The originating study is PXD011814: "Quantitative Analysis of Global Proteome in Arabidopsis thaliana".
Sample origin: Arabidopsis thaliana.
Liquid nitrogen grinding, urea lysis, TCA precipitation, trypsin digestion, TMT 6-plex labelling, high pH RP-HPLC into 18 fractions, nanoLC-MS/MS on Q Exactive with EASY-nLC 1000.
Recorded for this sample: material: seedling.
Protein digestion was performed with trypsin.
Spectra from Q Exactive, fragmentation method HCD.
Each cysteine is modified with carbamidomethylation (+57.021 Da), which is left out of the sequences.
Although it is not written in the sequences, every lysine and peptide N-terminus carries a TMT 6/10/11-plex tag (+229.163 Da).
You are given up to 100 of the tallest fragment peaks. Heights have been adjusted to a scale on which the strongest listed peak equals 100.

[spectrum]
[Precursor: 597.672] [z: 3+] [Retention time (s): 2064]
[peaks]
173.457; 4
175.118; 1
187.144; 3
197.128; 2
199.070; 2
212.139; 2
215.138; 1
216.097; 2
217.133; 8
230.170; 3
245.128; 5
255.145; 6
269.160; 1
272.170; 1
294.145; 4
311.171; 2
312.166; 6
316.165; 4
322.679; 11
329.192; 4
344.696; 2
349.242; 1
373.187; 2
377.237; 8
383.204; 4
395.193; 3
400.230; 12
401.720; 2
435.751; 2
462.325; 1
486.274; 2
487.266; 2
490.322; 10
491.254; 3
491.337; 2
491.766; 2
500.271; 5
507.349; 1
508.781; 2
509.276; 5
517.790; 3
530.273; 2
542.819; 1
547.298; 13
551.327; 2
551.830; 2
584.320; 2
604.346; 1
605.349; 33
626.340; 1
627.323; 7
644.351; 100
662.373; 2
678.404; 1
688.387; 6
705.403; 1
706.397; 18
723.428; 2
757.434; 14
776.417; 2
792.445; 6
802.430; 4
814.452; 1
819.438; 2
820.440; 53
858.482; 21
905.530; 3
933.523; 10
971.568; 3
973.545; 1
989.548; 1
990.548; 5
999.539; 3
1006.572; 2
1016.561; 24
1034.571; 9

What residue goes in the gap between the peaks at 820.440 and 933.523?
Here the gap is 113.083, a match for leucine or isoleucine (L/I) with its residue mass of 113.084.

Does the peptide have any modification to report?
No.

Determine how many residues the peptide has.
Residues: 14.

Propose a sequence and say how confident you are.
FLDTNLTIPFAGPR
Est. probability: 0.99
Could also be: -

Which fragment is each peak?
y1 (175.12), y2 (272.17), y3 (329.19), y4 (400.23), y5 (547.30), y6 (644.35), y6++ (322.68), y7 (757.43), y8 (858.48), y9 (971.57), b1 (377.24), b2 (490.32), b3 (605.35), b4 (706.40), b5 (820.44), b6 (933.52), b7 (1034.57), y2-NH3 (255.15), y3-NH3 (312.17), y4-NH3 (383.20), y5-NH3 (530.27), y6-NH3 (627.32), b4-H2O (688.39), b5-H2O (802.43), b7-H2O (1016.56), a1 (349.24), a2 (462.33), a4 (678.40), a5 (792.45), a6 (905.53), a7 (1006.57), internal LT-CO (187.14), internal LT-H2O (197.13), internal LT (215.14), internal TN (216.10), internal PF-CO (217.13), internal PF (245.13), internal PFA (316.17), internal PFAG (373.19), cleaved tag (230.17)

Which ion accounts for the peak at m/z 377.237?
Identity of m/z 377.237: b1 - the first residue (F), charge 1+.